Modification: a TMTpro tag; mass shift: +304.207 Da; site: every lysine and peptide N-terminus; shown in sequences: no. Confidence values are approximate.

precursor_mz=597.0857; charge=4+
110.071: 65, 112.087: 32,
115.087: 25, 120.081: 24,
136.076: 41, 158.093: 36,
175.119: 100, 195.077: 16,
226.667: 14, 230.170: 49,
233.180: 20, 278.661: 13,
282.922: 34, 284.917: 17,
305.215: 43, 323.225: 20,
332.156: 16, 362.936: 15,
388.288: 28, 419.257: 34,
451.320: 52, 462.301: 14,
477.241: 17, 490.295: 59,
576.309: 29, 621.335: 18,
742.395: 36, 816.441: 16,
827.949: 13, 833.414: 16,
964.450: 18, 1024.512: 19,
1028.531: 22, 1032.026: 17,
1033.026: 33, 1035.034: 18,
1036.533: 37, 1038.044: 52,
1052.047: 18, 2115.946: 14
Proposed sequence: KALSRQEMQEVQSSR
Est. probability: 0.90
PTMs: only the fixed ones; Elemental formula: C87[13C]14H175N27[15N]4O32S; Monoisotopic mass: 2384.3091 Da; Explained intensity: 26%; Bonds covered: 5 of 14; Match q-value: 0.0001; Source protein: Heterogeneous nuclear ribonucleoproteins A2/B1 (HNRNPA2B1, P22626); Taxon: Homo sapiens; Measured neutral mass: 2384.314 Da; Residues whose order the peaks leave open: K1-E7, Q9-E10, Q12-S14
Peaks accounted for: 112.087 = imm R-NH3, 158.093 = y1-NH3, 175.119 = y1, 305.215 = intact tag, 332.156 = y3-NH3, 477.241 = y4, 576.309 = y5, 833.414 = y7, 964.450 = y8

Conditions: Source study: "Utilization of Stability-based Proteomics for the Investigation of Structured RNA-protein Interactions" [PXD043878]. Sample: Homo sapiens. The sample: strain: LNCaP; material: nuclear lysate. Digested with trypsin. Acquisition: HCD on Orbitrap Exploris 480.